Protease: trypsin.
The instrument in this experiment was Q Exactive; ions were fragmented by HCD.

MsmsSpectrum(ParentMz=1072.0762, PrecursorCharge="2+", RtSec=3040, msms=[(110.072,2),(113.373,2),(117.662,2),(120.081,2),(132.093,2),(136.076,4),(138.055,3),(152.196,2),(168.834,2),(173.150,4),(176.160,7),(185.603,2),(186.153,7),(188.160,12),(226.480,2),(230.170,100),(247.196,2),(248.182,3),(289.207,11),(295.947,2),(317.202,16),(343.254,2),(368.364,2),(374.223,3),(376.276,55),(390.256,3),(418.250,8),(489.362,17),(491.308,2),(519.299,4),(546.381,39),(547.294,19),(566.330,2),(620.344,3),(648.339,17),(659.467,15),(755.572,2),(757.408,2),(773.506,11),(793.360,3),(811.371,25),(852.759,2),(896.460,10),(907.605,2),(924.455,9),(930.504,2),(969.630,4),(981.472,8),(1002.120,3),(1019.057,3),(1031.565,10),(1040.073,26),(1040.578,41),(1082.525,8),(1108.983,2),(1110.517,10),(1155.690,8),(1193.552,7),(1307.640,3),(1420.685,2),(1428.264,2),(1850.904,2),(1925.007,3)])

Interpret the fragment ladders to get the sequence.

For precursor m/z 1072.0762 and charge 2+: neutral mass 2142.138 Da.

In the y series, reading runs from the C-terminus and begins at water plus a proton (19.018):
y1 376.276: +357.258 = K(+229.16)
y2 489.362: +113.086 = L/I
y3 546.381: +57.019 = G
y4 659.467: +113.086 = L/I
y5 773.506: +114.039 = N
What remains between the final y ion and the whole peptide (MH+)? 1369.64 = residues left unassigned

Series: b; read from: N-terminus; start: a proton (1.007):
b1 317.202: +316.195 = S with the terminal +229.16
b2 418.250: +101.048 = T
b3 547.294: +129.044 = E
b4 648.339: +101.045 = T
b5 811.371: +163.032 = M(+31.99)
b6 924.455: +113.084 = L/I
b7 981.472: +57.017 = G
b8 1110.517: +129.045 = E

Given the precursor mass, the b ion at 1110.517 and the y ion at 773.506 break bonds that are 260.13 apart: a gap that could be L/I + M(+15.99), or P + Y

So far the sequence reads [+229.1629]-STETM[+31.9898]LGE<gap 260.13>NLGLK[+229.1629], with masses in place of the unread parts. Any L could be I.

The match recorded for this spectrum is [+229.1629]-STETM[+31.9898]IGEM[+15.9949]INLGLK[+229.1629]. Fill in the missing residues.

The gap of 260.13 is M[+15.9949]I, calculated 260.119.
The peptide's calculated mass is 2142.132 Da.

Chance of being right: 90%
Fragment annotation:
230.170  intact tag
376.276  y1
1040.578  p-CH4SO^2+ isotope
546.381  y3
1040.073  p-CH4SO^2+
811.371  b5
547.294  b3
489.362  y2
648.339  b4
317.202  b1
659.467  y4
773.506  y5
289.207  a1
1110.517  b8
896.460  a6
924.455  b6
1082.525  a8
1155.690  y9-CH4SO
418.250  b2
981.472  b7
1193.552  b9-CH4SO
519.299  a3
969.630  y7-CH4SO
390.256  a2
620.344  a4
793.360  b5-H2O
1420.685  b11-CH4SO